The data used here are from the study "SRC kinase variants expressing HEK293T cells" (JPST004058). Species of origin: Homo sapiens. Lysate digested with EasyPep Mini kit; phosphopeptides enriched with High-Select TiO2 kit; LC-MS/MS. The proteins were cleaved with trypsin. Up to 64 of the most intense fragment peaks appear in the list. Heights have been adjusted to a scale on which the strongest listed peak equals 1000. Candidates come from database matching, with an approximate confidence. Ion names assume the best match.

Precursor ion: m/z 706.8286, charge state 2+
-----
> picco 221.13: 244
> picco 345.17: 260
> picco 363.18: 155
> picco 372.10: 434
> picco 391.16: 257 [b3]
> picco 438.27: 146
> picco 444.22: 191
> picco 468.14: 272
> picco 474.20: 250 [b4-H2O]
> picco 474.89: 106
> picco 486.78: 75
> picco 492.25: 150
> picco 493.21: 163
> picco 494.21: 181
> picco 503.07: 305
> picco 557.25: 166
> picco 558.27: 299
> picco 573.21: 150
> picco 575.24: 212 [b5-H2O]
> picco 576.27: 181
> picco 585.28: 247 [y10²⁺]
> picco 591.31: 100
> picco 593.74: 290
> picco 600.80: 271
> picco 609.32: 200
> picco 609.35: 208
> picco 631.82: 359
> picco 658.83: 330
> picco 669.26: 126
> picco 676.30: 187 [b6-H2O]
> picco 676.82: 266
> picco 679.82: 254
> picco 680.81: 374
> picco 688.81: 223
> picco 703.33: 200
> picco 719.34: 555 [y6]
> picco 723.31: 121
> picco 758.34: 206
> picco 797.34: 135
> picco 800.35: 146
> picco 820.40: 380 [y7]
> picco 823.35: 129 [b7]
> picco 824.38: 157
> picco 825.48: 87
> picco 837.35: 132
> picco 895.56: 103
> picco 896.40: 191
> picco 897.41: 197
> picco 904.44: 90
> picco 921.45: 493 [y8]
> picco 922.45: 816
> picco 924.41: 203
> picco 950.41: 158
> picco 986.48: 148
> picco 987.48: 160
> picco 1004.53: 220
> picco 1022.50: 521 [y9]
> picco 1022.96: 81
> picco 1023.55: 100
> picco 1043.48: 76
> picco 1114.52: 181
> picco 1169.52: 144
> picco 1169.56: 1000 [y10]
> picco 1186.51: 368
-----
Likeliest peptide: DQFTTTEVNMAR
How sure: 0.99
Runners-up: -
PTMs: none
Molecular formula: C58H93N17O22S
Error: +1.7 ppm
Bond coverage: 6 of 11
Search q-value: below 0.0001
Protein: Prefoldin subunit 3 (VBP1, P61758)
Residues: 167-178
Protein's organism: Homo sapiens
Precursor neutral mass: 1411.643 Da